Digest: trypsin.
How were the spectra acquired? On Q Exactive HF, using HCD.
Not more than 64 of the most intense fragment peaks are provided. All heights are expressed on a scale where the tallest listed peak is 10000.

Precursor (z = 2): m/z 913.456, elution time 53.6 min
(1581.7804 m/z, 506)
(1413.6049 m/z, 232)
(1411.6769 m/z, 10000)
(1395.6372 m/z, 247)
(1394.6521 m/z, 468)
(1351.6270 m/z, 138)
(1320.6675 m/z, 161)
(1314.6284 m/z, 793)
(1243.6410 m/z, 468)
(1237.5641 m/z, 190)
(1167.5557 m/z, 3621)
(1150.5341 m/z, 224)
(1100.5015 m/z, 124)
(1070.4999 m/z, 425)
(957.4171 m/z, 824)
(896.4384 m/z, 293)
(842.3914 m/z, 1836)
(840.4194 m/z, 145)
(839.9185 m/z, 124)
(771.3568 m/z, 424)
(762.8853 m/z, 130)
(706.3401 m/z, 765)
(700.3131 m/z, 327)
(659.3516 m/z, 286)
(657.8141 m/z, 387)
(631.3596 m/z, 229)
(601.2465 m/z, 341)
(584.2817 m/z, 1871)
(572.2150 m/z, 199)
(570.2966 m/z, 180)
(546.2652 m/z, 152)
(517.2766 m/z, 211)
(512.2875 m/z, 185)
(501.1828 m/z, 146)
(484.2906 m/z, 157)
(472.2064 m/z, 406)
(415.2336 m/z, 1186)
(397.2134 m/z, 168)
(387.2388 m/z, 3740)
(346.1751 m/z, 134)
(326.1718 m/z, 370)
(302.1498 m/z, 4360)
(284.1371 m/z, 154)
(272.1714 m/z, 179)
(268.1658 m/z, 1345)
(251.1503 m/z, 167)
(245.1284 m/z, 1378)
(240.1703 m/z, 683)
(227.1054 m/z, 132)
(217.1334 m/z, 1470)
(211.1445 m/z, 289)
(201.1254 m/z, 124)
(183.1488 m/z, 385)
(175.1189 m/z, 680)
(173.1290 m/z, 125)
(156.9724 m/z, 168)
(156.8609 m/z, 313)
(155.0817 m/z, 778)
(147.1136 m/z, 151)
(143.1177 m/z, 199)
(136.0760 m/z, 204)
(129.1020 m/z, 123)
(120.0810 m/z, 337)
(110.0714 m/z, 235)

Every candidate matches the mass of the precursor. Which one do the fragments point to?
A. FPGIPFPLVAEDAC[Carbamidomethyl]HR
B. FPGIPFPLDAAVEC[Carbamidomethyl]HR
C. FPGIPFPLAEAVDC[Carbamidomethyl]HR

Answer: B
Match counts for b and y ions: 18 for A, 22 for B and 18 for C.

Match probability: 99%
Explained peaks: {"y1": 175.1189, "y3": 472.2064, "y4": 601.2465, "y5": 700.3131, "y6": 771.3568, "y7": 842.3914, "y8": 957.4171, "y9": 1070.4999, "y10": 1167.5557, "y10^2": 584.2817, "y11": 1314.6284, "y11^2": 657.8141, "y12": 1411.6769, "y12^2": 706.3401, "y13^2": 762.8853, "y14": 1581.7804, "y15^2": 839.9185, "b2": 245.1284, "b3": 302.1498, "b4": 415.2336, "b5": 512.2875, "b6": 659.3516, "y10-NH3": 1150.5341, "y12-NH3": 1394.6521, "b3-H2O": 284.1371, "a2": 217.1334, "a4": 387.2388, "a5": 484.2906, "a6": 631.3596, "int PG": 155.0817, "int IP-CO": 183.1488, "int IP": 211.1445, "int PGI": 268.1658, "int PLD": 326.1718, "imm. H": 110.0714, "imm. F": 120.0810, "y15^2 M+1": 840.4194}